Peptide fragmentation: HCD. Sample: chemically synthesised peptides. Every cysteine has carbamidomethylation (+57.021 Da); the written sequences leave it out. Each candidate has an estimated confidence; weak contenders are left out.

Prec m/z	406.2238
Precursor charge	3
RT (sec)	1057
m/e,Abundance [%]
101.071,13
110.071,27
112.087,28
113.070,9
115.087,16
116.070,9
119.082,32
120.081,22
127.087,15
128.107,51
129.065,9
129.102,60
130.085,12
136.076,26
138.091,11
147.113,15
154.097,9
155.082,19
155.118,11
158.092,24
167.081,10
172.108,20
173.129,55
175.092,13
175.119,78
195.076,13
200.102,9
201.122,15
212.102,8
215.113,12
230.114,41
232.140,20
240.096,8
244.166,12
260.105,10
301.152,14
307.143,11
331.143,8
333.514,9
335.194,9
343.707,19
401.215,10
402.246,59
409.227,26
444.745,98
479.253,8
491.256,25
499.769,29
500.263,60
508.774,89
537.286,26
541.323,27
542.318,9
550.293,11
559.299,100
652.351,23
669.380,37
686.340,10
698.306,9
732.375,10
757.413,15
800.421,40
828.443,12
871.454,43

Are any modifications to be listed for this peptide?
No reportable modification.

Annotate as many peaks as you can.
175.119,y_1
232.140,y_2
402.246,y_4
343.707,y_6++
409.227,y_7++
444.745,y_8++
508.774,y_9++
559.299,y_10++
201.122,b_2
158.092,y_1-NH3
215.113,y_2-NH3
541.323,y_5-NH3
669.380,y_6-NH3
335.194,y_6-NH3++
800.421,y_7-NH3
871.454,y_8-NH3
500.263,y_9-NH3++
550.293,y_10-H2O++
173.129,a_2
172.108,internal QA-CO
200.102,internal QA
212.102,internal TQ-H2O
230.114,internal TQ
260.105,internal MQ
301.152,internal TQA
331.143,internal QAM
101.071,immonium Q
112.087,immonium R-NH3

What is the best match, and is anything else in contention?
VTQAMQRGLGR [99%]

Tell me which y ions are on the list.
y1, y2, y4, y6, y7, y8, y9 and y10.

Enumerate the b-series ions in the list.
b2.